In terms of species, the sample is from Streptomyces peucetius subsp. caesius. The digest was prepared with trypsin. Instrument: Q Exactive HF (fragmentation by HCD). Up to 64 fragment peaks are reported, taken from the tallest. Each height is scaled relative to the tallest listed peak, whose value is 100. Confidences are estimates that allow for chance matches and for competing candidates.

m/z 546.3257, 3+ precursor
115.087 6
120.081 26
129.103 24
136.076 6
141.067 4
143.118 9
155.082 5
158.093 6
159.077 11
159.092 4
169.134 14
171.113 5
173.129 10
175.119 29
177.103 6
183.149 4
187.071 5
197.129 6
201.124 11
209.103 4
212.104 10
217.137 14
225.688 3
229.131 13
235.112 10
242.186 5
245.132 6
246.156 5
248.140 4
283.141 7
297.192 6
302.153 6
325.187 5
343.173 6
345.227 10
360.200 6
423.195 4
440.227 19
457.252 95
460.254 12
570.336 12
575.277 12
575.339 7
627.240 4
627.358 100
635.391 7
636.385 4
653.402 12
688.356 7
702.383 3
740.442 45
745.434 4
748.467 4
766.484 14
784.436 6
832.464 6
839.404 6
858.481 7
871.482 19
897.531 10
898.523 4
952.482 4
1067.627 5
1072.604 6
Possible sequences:
1. LKAGPVSIMLGLPNAR: 98%
Chemical formula: C73H129N21O19S
Precursor mass error: +3.6 ppm
Intensity explained: 69%
Cleavages seen: 10 of 15
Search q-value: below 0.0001
Protein: ATP-binding cassette domain-containing protein (OGH68_08660, A0ABY6I3I9)
Organism: Streptomyces peucetius
Neutral mass: 1635.955 Da
Order taken from the database: L1-K2, A3-S7
Fragment annotation: y1 175.119; y2 246.156; y3 360.200; y4 457.252; y4^2+ 229.131; y5 570.336; y6 627.358; y7 740.442; y8 871.482; b2 242.186; b7 653.402; b8 766.484; b9 897.531; b11 1067.627; y1-NH3 158.093; y3-NH3 343.173; y4-NH3 440.227; b7-H2O 635.391; b8-H2O 748.467; internal LG-CO 143.118; internal GP 155.082; internal PV-CO 169.134; internal LG 171.113; internal SI-CO 173.129; internal PV 197.129; internal SI 201.124; internal PN 212.104; internal IM-CO 217.137; internal IM 245.132; internal PNA 283.141; internal MLG 302.153; internal LPN 325.187
Likely co-fragmented peptide: DAFPHTIGLLDDAVR (3+, m/z 547.29): b2 187.071; y3 345.227; y4 460.254; y5 575.277; b8 839.404; y10 1072.604